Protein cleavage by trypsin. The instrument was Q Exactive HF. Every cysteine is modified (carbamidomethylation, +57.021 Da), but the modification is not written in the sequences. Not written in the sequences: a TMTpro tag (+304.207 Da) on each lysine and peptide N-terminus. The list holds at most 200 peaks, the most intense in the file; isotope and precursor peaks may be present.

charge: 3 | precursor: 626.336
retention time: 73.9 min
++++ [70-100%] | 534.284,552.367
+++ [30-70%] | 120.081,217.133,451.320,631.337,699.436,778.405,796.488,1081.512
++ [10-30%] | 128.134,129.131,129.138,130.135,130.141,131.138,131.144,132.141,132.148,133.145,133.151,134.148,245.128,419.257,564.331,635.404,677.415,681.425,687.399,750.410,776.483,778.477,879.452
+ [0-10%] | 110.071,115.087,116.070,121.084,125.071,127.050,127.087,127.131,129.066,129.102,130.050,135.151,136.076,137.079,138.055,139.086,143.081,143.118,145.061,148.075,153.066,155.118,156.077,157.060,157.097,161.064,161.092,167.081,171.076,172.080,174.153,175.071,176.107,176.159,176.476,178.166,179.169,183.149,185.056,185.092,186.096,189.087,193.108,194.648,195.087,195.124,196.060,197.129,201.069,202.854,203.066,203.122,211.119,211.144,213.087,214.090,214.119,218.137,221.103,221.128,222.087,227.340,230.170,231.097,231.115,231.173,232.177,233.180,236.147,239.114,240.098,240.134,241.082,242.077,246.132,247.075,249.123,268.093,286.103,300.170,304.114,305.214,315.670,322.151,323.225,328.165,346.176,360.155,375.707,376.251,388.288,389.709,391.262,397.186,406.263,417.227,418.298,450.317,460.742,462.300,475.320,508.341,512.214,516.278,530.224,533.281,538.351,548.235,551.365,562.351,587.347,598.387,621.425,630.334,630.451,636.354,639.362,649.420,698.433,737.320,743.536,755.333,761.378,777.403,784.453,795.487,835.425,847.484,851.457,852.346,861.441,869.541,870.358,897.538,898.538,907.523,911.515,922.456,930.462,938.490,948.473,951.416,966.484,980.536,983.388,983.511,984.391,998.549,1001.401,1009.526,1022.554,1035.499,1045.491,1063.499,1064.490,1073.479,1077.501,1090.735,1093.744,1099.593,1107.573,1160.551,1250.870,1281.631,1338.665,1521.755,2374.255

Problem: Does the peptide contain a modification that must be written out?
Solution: No modification to report.

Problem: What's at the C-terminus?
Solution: Lysine, K.

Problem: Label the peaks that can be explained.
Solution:
534.284  b2
552.367  y2
796.488  y4
631.337  b3
120.081  immonium F
451.320  y1
699.436  y3
778.405  b4
1081.512  b7
217.133  internal PF-CO
128.134  tag reporter
131.138  tag reporter
130.141  tag reporter
133.145  tag reporter
134.148  tag reporter
129.131  tag reporter
132.141  tag reporter
131.144  tag reporter
129.138  tag reporter
133.151  tag reporter
130.135  tag reporter
132.148  tag reporter
778.477  y4-H2O
750.410  a4
245.128  internal PF
879.452  b5
419.257  b1
681.425  y3-H2O
861.441  b5-H2O
346.176  internal PFT
305.214  cleaved tag
286.103  internal TSD-H2O
185.092  internal DP-CO
213.087  internal DP
171.076  internal TS-H2O
328.165  internal PFT-H2O
249.123  internal FT
948.473  b6-H2O
998.549  y6
1063.499  b7-H2O
911.515  y5
304.114  internal TSD
548.235  internal PFTSD
516.278  b2-H2O
966.484  b6
218.137  internal PF-CO M+1
851.457  a5
121.084  immonium F M+1
221.128  internal FT-CO
360.155  internal DPF
391.262  a1
938.490  a6
761.378  b4-NH3
246.132  internal PF M+1
175.071  internal SD-CO
203.066  internal SD
1160.551  b8-H2O
161.092  internal TS-CO
189.087  internal TS
231.115  internal FT-H2O
1099.593  y7
980.536  y6-H2O
127.131  tag reporter
214.090  internal DP M+1
186.096  internal DP-CO M+1
185.056  internal SD-H2O
172.080  internal TS-H2O M+1
135.151  tag reporter

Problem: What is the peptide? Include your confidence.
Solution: NDPFTSDPFTK
Confidence in the match: 99%
Close rivals: none close

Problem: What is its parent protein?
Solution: Epidermal growth factor receptor substrate 15-like 1 (Eps15l1, A0A8I6A726), residues 684 to 694.

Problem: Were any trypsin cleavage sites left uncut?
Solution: None were missed.

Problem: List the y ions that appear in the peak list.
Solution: y1, y2, y3, y4, y5, y6 and y7.

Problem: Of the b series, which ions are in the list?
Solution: b1, b2, b3, b4, b5, b6 and b7.